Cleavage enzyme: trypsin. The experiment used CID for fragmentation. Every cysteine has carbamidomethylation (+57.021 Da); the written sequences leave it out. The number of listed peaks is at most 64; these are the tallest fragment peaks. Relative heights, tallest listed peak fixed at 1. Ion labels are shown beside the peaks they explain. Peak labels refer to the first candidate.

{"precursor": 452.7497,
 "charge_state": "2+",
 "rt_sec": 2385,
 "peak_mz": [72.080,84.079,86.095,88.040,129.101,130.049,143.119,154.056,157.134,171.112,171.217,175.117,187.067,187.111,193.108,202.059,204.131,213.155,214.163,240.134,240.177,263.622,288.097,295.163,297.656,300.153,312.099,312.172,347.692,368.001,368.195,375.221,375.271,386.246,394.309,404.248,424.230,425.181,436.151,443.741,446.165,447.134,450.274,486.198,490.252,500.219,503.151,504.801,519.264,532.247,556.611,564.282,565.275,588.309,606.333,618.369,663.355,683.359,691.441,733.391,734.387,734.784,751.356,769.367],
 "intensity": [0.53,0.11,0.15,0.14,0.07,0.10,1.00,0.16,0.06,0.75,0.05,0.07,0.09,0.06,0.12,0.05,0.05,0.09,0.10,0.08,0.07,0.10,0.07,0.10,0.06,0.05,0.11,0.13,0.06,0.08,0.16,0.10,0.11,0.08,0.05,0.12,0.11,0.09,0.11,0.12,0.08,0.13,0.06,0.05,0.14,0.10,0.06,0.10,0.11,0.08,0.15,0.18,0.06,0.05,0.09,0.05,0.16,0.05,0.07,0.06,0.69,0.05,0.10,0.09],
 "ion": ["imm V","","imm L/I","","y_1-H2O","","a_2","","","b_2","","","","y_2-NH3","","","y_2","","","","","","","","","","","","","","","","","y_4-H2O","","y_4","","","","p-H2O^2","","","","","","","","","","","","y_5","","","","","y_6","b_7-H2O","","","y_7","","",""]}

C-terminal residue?
Lysine, symbol K.

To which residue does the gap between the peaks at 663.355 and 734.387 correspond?
It works out to 71.032, which fits alanine (A) (residue mass 71.037).

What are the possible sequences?
GLAVCSIGK 99%